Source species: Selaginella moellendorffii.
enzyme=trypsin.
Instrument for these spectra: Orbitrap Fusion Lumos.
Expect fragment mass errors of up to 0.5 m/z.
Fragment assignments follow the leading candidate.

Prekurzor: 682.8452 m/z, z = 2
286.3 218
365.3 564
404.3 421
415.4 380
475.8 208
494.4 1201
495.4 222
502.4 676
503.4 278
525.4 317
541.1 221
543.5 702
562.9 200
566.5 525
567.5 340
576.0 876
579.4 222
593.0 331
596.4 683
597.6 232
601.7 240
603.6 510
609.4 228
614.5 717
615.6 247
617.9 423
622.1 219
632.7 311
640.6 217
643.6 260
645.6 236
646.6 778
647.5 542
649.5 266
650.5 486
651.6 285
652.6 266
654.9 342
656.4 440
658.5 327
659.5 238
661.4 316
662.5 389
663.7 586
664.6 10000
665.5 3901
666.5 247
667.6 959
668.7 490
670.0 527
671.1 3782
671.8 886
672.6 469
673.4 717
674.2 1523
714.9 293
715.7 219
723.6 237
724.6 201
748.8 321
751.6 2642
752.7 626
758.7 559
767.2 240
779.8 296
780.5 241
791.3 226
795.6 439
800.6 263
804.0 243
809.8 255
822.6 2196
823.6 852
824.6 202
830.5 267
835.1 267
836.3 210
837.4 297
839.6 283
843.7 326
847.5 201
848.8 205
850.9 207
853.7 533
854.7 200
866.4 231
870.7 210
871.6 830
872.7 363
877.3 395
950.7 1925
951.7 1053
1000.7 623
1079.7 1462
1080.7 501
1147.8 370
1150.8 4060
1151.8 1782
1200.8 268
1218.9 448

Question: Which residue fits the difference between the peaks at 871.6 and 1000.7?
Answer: Gap 129.1: glutamate (E), residue mass 129.0.

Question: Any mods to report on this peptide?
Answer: Modifications to report: none.

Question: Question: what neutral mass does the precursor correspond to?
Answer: 1363.676 Da; that is (m/z − 1.00728) times 2.

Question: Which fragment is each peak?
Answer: y10 at 1150.8; y6 at 751.6; y7 at 822.6; y8 at 950.7; y10 iso1 at 1151.8; p-H2O 2+ at 674.2; y9 at 1079.7; y4 at 494.4; y8 iso1 at 951.7; b7-H2O at 667.6; y10 2+ at 576.0; y7 iso1 at 823.6; b8 at 871.6; b6 at 614.5; b5 at 543.5; y6 iso1 at 752.7; b9 at 1000.7; y3 at 365.3; b8-H2O at 853.7; y9 iso1 at 1080.7; b7-H2O iso1 at 668.7; y5-H2O at 662.5; b4 at 415.4; b10 at 1147.8; b8 iso1 at 872.7; b5-H2O at 525.4; b11-H2O at 1200.8; b6 iso1 at 615.6; y4 iso1 at 495.4; b3 at 286.3

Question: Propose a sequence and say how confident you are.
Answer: TLAEQAAWEFAK
Match confidence: 99%
Also possible: -

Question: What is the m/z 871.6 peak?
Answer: Peak at m/z 871.6, assigned b8: the first 8 residues (TLAEQAAW), charge 1+.

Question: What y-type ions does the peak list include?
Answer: y3, y4, y6, y7, y8, y9 and y10.

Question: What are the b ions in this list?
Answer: b3, b4, b5, b6, b8, b9 and b10.

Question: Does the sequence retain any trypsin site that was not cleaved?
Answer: No missed cleavages.